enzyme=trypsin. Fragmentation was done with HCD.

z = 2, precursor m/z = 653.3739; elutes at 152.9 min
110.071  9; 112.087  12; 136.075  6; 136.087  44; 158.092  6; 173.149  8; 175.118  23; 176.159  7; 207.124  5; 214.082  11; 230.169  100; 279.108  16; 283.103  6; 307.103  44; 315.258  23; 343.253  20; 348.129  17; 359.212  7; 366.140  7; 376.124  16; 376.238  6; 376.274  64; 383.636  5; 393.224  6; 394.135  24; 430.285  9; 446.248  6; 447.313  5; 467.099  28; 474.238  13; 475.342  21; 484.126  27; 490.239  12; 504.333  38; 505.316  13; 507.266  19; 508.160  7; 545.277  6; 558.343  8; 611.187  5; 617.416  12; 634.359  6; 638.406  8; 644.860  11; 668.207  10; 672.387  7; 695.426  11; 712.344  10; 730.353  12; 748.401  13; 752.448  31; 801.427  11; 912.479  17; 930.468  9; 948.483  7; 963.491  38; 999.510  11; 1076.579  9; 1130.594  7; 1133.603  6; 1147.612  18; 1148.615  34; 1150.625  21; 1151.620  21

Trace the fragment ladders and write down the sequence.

The precursor at m/z 653.3739 with charge 2+ has a neutral mass of 1304.733 Da.

y series, read from the C-terminus, beginning at water plus a proton (19.018):
y1 376.274: +357.256 = K(+229.16)
y2 505.316: +129.042 = E
y3 634.359: +129.043 = E
y4 748.401: +114.042 = N
y6 963.491: +215.090 = perhaps N + T, or Q + S (order unknown)
From the final y ion to the whole peptide (MH+): 342.25 = L/I with the terminal +229.16

Starting from a proton (1.007), the b series reads from the N-terminus:
b1 343.253: +342.246 = L/I with the terminal +229.16
b2 430.285: +87.032 = S
b3 558.343: +128.058 = Q
b4 672.387: +114.044 = N
b5 801.427: +129.040 = E
b6 930.468: +129.041 = E
From the final b ion to the full peptide (MH+, water subtracted): 357.26 = K(+229.16)

Matched peptide: (+229.16)-ISQNEEK(+229.16). Calculated mass: 1304.734 Da. The steps do not tell L from I, so the letters chosen there are not shown by the ladders.

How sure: secure
Fragment assignments: [(376.27, "y1"), (505.32, "y2"), (634.36, "y3"), (748.40, "y4"), (963.49, "y6"), (343.25, "b1"), (430.29, "b2"), (558.34, "b3"), (672.39, "b4"), (801.43, "b5"), (930.47, "b6"), (315.26, "a1"), (644.86, "prec-NH3++"), (230.17, "tag ion")]